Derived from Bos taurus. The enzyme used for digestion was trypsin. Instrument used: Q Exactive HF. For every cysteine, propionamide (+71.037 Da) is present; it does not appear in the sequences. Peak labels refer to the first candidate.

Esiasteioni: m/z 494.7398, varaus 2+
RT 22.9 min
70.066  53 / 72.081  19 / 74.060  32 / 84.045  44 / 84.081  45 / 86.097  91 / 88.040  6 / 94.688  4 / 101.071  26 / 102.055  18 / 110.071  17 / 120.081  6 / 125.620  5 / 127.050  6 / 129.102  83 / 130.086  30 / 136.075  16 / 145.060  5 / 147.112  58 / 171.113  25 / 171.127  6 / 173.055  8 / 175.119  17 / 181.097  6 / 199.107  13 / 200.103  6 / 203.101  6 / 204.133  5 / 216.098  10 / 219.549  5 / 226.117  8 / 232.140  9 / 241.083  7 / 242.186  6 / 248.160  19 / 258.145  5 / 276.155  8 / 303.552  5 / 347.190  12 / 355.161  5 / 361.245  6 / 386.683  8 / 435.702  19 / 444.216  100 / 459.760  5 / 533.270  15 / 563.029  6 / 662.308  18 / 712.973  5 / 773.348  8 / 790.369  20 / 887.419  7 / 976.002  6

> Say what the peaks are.
147.112,y1 +K
276.155,y2 +E
347.190,y3 +A
533.270,y4 +W
662.308,y5 +E
790.369,y6 +Q
887.419,y7 +P
444.216,y7²⁺
199.107,b2 +TP
129.102,y1-H2O
130.086,y1-NH3
258.145,y2-H2O
773.348,y6-NH3
386.683,y6-H2O²⁺
435.702,y7-NH3²⁺
181.097,b2-H2O
74.060,a1
171.113,a2
226.117,internal PQ
355.161,internal PQE
70.066,imm(P)
84.045,imm(E-H2O)
84.081,imm(K-NH3)
101.071,imm(Q)
102.055,imm(E)

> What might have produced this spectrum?
  TPQEWAEK (confidence 99%)